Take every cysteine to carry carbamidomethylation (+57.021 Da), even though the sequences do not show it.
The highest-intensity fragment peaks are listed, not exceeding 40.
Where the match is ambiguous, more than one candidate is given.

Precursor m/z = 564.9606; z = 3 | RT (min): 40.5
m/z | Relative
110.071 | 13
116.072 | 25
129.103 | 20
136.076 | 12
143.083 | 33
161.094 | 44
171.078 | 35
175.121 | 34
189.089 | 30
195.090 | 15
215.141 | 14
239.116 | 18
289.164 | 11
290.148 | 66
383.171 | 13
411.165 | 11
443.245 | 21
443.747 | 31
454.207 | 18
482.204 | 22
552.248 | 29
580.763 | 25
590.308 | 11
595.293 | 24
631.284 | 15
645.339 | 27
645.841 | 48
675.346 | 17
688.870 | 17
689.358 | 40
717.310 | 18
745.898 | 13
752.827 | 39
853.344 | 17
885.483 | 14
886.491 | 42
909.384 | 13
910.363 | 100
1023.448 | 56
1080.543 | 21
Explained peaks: 129.103: y1-H2O+, 136.076: imm. Y, 383.171: b4-H2O+, 590.308: y10++, 1080.543: y9+
Candidate: NSQAIVDAQNDYVKK
Match probability: 0.60
Runners-up: something else 0.40
Measured neutral mass: 1691.860 Da

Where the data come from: The proteins were cleaved with trypsin. The instrument in this experiment was Orbitrap Fusion Lumos; ions were fragmented by HCD.